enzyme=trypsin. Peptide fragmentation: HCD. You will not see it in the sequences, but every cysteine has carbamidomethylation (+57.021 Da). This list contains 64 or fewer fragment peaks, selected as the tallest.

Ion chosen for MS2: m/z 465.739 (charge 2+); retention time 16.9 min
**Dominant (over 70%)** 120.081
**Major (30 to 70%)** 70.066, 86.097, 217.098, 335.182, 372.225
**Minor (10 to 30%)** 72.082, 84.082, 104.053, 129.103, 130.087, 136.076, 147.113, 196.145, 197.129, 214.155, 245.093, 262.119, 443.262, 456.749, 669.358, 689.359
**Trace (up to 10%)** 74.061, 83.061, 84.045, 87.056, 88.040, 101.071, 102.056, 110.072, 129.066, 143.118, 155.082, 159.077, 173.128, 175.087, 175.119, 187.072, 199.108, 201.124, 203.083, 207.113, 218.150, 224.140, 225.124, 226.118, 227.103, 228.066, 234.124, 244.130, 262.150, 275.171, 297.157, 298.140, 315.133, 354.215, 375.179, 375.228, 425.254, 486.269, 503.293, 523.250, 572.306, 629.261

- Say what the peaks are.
  y1 +K 147.11
y2 +A 218.15
y3 +G 275.17
y4 +P 372.23
y5 +A 443.26
y6 +E 572.31
y7 +P 669.36
y7²⁺ 335.18
b2 +FN 262.12
y1-H2O 129.10
y1-NH3 130.09
y2-NH3 201.12
y4-H2O 354.22
b2-NH3 245.09
a2 234.12
internal-GA-CO 101.07
internal-GA 129.07
internal-PG 155.08
internal-PE-CO 199.11
internal-APG 226.12
internal-PE 227.10
internal-APGA 297.16
internal-PEA 298.14
internal-PEAPGA 523.25
imm. P 70.07
imm. E-H2O 84.05
imm. K-NH3 84.08
imm. N 87.06
imm. E 102.06
imm. F 120.08

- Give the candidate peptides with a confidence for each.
  FNPEAPGAK (confidence 0.99)

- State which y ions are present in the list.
  y1, y2, y3, y4, y5, y6 and y7.

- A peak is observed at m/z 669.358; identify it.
  At m/z 669.358: y7, corresponding to the last 7 residues (PEAPGAK), charge 1+.

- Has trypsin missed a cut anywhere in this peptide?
  Count: 0.

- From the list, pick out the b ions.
  b2.